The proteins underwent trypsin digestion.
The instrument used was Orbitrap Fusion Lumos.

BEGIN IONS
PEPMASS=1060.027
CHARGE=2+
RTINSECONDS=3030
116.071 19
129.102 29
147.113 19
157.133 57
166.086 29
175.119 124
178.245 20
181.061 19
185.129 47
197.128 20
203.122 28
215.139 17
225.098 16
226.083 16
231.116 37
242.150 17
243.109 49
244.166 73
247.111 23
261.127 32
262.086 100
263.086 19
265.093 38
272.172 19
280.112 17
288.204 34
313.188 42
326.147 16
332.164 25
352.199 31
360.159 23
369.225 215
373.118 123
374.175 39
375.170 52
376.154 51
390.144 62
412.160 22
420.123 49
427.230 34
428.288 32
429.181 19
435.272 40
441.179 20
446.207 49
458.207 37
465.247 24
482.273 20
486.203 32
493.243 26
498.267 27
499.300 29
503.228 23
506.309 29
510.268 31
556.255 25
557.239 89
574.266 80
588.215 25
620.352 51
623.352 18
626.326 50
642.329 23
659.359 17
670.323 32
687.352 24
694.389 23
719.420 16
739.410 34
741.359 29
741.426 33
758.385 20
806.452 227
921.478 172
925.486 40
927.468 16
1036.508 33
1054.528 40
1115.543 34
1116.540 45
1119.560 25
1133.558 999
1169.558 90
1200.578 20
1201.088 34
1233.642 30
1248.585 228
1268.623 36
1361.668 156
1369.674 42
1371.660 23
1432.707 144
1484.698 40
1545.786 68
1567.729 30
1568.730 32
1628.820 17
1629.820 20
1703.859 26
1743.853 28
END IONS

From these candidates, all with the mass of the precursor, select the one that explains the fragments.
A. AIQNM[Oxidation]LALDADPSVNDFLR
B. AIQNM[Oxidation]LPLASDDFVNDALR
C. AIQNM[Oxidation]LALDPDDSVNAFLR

Answer: C

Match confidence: almost certain, 99%
Explained peaks: 1133.558 y10; 1248.585 y11; 806.452 y7; 921.478 y8; 1361.668 y12; 1432.707 y13; 175.119 y1; 262.086 internal NM[Oxidation]; 557.239 b5-NH3; 574.266 b5; 1545.786 y14; 390.144 internal QNM[Oxidation]; 157.133 a2; 375.170 internal NM[Oxidation]L; 620.352 y5; 446.207 internal NM[Oxidation]LA; 243.109 internal QN; 185.129 b2; 1116.540 y10-NH3; 313.188 b3; 435.272 y3; 427.230 b4; 1115.543 y10-H2O; 288.204 y2; 1036.508 y9; 261.127 internal M[Oxidation]L; 670.323 b6-NH3; 510.268 b5-CH4SO; 741.359 b7-NH3; 506.309 y4; 332.164 internal M[Oxidation]LA; 556.255 b5-H2O; 687.352 b6; 694.389 b7-CH4SO; 503.228 internal IQNM[Oxidation]; 1629.820 y15-CH4SO isotope; 758.385 b7; 623.352 b6-CH4SO; 1628.820 y15-CH4SO; 242.150 internal IQ; 659.359 a6; 719.420 y6